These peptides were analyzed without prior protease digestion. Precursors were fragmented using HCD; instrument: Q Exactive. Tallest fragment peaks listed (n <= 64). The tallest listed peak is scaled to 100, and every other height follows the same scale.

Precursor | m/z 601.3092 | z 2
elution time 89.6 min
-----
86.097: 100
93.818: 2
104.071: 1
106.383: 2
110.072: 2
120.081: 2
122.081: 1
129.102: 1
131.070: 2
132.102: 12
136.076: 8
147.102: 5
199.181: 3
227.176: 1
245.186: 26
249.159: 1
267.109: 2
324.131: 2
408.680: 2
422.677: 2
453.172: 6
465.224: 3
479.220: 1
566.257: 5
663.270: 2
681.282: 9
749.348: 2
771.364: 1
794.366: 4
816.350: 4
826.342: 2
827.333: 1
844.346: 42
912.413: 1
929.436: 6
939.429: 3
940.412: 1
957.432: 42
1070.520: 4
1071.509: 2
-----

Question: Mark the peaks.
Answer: immonium L/I = 86.097; immonium H = 110.072; y1 = 132.102; immonium Y = 136.076; y2-H2O = 227.176; y2 = 245.186; int. EH = 267.109; b3 = 324.131; b7++ = 422.677; b4 = 453.172; b8++ = 479.220; b5 = 566.257; b6-H2O = 663.270; b6 = 681.282; a7 = 816.350; b7-H2O = 826.342; b7 = 844.346; a8 = 929.436; b8-H2O = 939.429; b8 = 957.432; b9 = 1070.520

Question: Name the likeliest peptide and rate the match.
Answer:
- GEHEIDYILL	secure, 99%

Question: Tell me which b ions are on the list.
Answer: b3, b4, b5, b6, b7, b8 and b9.